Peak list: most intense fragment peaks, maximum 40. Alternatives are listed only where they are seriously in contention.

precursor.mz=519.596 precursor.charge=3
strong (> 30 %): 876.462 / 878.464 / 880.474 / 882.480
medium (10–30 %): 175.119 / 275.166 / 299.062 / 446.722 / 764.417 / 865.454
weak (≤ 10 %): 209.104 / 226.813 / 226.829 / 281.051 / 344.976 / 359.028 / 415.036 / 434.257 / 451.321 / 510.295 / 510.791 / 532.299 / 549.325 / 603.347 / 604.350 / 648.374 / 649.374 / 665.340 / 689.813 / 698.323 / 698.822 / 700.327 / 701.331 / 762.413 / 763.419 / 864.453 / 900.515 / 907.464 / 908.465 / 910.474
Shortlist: {"(tmtpro)-ASSDNNDFRAR": "strong"}
Modifications: a TMTpro tag on the N-terminus
Calculated mass: 1555.7664 Da
Matched intensity: 11%
Bonds covered: 3 of 10
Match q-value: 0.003
What each peak is:
y1 175.119
y4++ 275.166
y7++ 446.722
b3-H2O 532.299
y4 549.325
b4 665.340

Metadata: Proteins were cut into peptides with trypsin. Recorded on Orbitrap Fusion Lumos.